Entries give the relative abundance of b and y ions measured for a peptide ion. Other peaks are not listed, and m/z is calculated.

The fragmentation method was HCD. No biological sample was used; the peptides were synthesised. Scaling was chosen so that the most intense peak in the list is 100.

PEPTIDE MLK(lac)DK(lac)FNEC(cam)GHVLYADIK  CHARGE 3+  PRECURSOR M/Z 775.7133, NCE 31
- 147.113 ... 57 "y1"
- 245.132 ... 25 "b2"
- 260.197 ... 100 "y2"
- 375.224 ... 18 "y3"
- 445.248 ... 29 "b3"
- 446.261 ... 28 "y4"
- 454.233 ... 1 "b6++"
- 479.771 ... 2 "y8++"
- 508.282 ... 1 "y9++"
- 560.275 ... 8 "b4"
- 575.776 ... 1 "b8++"
- 609.324 ... 21 "y5"
- 722.408 ... 19 "y6"
- 752.832 ... 1 "b11++"
- 760.391 ... 5 "b5"
- 821.477 ... 9 "y7"
- 858.908 ... 1 "b13++"
- 958.536 ... 3 "y8"
- 975.958 ... 2 "b15++"
- 1015.557 ... 5 "y9"
- 1021.502 ... 1 "b7"
- 1090.014 ... 1 "b17++"
- 1150.545 ... 1 "b8"
- 1304.630 ... 1 "y11"
- 1367.597 ... 1 "b10"
- 1418.673 ... 1 "y12"
- 1765.858 ... 1 "y14"
- 1879.872 ... 2 "b14"

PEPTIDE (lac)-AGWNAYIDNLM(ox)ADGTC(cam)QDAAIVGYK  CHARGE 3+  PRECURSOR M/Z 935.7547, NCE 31
- 147.113 ... 100 "y1"
- 310.176 ... 35 "y2"
- 367.198 ... 64 "y3"
- 466.266 ... 70 "y4"
- 579.350 ... 56 "y5"
- 641.808 ... 18 "y12++"
- 650.387 ... 20 "y6"
- 721.424 ... 10 "y7"
- 836.451 ... 29 "y8"
- 964.510 ... 28 "y9"
- 1035.977 ... 40 "y19++"
- 1282.610 ... 4 "y12"

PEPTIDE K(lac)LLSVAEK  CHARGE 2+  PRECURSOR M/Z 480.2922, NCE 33
- 147.113 ... 22 "y1"
- 276.155 ... 17 "y2"
- 314.207 ... 28 "b2"
- 347.193 ... 33 "y3"
- 427.292 ... 14 "b3"
- 446.261 ... 13 "y4"
- 514.324 ... 2 "b4"
- 533.293 ... 40 "y5"
- 646.377 ... 100 "y6"
- 759.461 ... 39 "y7"

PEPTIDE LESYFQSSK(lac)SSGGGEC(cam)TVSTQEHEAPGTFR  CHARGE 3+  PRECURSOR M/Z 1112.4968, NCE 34
- 175.119 ... 20 "y1"
- 243.134 ... 40 "b2"
- 322.187 ... 5 "y2"
- 330.166 ... 25 "b3"
- 480.257 ... 6 "y4"
- 493.229 ... 5 "b4"
- 577.309 ... 100 "y5"
- 636.802 ... 7 "y11++"
- 648.346 ... 61 "y6"
- 680.318 ... 10 "y12++"
- 729.852 ... 7 "y13++"
- 777.389 ... 31 "y7"
- 914.448 ... 39 "y8"
- 1010.445 ... 4 "y19++"
- 1043.490 ... 21 "y9"
- 1082.971 ... 9 "b20++"
- 1171.549 ... 18 "y10"
- 1272.597 ... 14 "y11"
- 1359.629 ... 56 "y12"
- 1458.697 ... 12 "y13"
- 1559.745 ... 6 "y14"

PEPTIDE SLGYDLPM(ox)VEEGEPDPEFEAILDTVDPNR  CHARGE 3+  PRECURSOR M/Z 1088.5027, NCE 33
- 175.119 ... 25 "y1"
- 201.123 ... 5 "b2"
- 258.145 ... 6 "b3"
- 386.215 ... 100 "y3"
- 501.242 ... 8 "y4"
- 536.235 ... 7 "b5"
- 600.310 ... 8 "y5"
- 701.358 ... 17 "y6"
- 816.385 ... 26 "y7"
- 929.469 ... 35 "y8"
- 1042.553 ... 17 "y9"
- 1113.590 ... 15 "y10"
- 1242.632 ... 12 "y11"
- 1389.701 ... 6 "y12"
- 1436.625 ... 8 "b13"